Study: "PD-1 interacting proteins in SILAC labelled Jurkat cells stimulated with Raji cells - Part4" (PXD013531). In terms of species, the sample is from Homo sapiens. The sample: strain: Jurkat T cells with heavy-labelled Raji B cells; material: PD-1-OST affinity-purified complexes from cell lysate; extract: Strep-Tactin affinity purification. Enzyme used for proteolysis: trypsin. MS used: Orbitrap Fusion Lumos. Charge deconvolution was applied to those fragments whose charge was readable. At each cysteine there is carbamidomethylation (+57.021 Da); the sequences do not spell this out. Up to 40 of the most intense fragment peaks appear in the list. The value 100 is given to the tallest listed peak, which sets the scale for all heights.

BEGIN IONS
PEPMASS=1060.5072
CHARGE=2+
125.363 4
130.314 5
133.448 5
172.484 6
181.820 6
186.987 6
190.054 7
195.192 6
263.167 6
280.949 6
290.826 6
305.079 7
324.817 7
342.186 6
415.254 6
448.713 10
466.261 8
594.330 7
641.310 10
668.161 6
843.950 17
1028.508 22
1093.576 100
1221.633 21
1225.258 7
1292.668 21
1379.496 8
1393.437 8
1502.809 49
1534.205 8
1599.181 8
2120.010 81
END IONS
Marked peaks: b(1)+ = 190.054 | b(2)+ = 305.079 | y(5)+ = 641.310 | y(15)++ = 843.950 | precursor-CH4SO++ = 1028.508 | y(9)+ = 1093.576 | y(10)+ = 1221.633 | y(11)+ = 1292.668 | y(13)+ = 1502.809 | precursor+ = 2120.010
Sequences that fit: {"[Acetyl]-M[Oxidation]DEPSPLAQPLELNQHSR": "90%"}
PTMs: acetylation on the N-terminus and oxidation on M1
Monoisotopic mass: 2119.0004 Da
Precursor mass error: -0.3 ppm
Share of listed intensity explained: 70%
Bonds covered: 8 of 17
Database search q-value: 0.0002
Source protein: Acetyl-CoA carboxylase 1 (ACACA, Q13085)
Residues whose order the peaks leave open: P4-S5, P6-L7, P10-L13, N14-R18